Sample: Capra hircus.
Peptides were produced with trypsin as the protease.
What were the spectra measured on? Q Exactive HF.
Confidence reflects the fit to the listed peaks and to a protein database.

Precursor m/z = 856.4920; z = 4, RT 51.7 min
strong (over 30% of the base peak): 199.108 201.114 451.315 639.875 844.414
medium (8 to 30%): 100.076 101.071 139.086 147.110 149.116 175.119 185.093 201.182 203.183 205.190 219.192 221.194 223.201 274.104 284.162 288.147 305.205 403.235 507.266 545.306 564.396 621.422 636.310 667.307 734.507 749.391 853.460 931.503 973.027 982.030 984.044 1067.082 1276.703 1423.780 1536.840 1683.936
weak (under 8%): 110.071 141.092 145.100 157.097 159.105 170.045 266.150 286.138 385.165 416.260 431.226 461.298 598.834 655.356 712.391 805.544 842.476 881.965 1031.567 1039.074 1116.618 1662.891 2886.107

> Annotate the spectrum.
101.071 imm. Q, 274.104 int SGE, 451.315 y1, 507.266 b2, 564.396 y2, 621.422 y3, 636.310 b3, 639.875 b6^2, 734.507 y4, 749.391 b4, 805.544 y5, 853.460 b10^2, 881.965 b11^2, 931.503 b12^2, 973.027 b13-H2O^2, 982.030 b13^2, 1031.567 b14^2, 1067.082 b15^2, 1116.618 b16^2

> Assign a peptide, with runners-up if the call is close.
  (+304.21)-SDEIPK(+304.21)PSQDGVTVAVISGEALGIK(+304.21), 0.99